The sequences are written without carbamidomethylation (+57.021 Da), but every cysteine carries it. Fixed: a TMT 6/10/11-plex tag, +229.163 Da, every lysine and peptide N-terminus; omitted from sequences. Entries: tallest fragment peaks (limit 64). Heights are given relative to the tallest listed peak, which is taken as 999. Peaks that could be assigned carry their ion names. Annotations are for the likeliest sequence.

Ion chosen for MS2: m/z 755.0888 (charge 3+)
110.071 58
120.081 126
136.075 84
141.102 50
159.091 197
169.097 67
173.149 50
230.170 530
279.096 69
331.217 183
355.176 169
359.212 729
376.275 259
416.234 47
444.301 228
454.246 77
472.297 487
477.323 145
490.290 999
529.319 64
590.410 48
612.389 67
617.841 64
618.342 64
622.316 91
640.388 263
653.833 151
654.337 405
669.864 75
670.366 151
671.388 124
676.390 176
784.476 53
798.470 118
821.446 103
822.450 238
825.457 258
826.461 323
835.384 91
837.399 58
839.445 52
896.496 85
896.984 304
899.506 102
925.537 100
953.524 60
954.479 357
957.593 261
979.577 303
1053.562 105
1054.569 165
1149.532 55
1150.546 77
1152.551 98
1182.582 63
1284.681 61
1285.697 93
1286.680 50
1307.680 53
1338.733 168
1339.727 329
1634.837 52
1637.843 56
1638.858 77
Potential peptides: none found
Neutral mass: 2262.245 Da

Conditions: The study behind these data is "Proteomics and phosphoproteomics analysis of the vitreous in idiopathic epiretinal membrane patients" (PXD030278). organism=Homo sapiens. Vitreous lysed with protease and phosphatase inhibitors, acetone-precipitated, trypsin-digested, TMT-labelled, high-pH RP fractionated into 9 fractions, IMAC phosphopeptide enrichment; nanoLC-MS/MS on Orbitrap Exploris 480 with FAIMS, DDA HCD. The sample: material: vitreous humor. Digestion was done with trypsin. Acquisition: HCD on Orbitrap Exploris 480.